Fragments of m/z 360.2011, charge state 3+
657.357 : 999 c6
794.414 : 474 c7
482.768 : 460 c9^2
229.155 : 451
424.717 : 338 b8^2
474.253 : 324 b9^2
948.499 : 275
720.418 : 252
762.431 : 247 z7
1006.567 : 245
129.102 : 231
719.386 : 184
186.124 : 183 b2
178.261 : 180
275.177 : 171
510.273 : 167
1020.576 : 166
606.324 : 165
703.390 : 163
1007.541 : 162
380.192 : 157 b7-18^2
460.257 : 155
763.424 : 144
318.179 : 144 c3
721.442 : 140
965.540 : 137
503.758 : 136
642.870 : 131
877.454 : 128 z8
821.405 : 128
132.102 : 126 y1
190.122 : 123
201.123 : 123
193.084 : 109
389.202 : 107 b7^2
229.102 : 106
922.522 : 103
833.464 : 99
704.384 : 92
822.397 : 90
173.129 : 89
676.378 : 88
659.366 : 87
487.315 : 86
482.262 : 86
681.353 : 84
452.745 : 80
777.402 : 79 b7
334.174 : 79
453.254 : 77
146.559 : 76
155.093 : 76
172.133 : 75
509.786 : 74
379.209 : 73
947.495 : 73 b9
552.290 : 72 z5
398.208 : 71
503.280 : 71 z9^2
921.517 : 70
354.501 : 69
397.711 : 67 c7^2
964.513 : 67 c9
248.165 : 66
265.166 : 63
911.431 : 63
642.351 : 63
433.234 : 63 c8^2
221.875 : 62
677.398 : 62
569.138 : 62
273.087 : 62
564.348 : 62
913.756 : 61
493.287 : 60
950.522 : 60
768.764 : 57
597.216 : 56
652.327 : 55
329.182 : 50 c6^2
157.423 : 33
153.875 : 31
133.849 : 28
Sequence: GKDLPEHAVL (0.99)
Precursor mass error: -0.4 ppm; Share of listed intensity explained: 38%; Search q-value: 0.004; Precursor neutral mass: 1077.581 Da; Residues the ladder does not order: L4-P5

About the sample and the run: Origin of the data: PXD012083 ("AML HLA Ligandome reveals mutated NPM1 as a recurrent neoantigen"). The sample material stems from Homo sapiens. Sample conditions: clinical group: acute myeloid leukemia; extract: HLA-bound peptides (immunoprecipitation). The analysis was done without digesting the sample with a protease. The method of fragmentation was EThcD.